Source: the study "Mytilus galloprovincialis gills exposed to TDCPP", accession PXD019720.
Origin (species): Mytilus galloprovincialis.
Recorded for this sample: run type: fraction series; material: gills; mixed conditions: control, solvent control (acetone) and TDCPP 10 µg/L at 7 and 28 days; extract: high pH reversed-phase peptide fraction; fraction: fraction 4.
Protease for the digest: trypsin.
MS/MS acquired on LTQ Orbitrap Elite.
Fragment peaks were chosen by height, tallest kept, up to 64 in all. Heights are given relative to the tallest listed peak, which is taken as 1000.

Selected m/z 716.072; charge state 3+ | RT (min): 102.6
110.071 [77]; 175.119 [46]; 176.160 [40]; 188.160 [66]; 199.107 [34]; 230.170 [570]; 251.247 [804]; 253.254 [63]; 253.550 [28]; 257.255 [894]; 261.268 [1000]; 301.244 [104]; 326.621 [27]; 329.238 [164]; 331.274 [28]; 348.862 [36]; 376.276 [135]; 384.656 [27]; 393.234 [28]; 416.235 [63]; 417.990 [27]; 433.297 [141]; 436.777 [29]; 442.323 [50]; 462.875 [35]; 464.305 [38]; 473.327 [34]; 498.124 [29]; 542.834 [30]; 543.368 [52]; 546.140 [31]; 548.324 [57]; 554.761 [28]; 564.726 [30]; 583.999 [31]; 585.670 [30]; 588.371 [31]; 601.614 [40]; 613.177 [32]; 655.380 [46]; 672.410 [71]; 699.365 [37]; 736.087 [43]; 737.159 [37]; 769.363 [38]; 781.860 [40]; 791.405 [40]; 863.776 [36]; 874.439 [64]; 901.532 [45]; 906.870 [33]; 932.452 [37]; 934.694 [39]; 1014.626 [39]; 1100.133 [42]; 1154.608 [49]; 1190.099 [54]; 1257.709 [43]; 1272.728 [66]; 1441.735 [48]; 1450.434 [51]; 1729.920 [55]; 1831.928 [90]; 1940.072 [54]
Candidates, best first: {"[+229.1629]-VITEYK[+229.1629]YNEDGK[+229.1629]": 0.90}
Modified residues: a TMT 6/10/11-plex tag on the N-terminus, a TMT 6/10/11-plex tag on K6 and a TMT 6/10/11-plex tag on K12
Chemical formula: C89[13C]12H159N18[15N]3O29
Bond coverage: 8 of 11
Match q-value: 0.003
Protein match: Eukaryotic translation initiation factor 3 subunit G (MGAL_10B086930, A0A8B6FYC3)
Residues the ladder does not order: Y5-Y7, N8-E9
Explained peaks:
tag ion	230.170
b1	329.238
y2	433.297
y1	376.276
a1	301.244
b4	672.410
y3	548.324
b3	543.368
b2	442.323
y5	791.405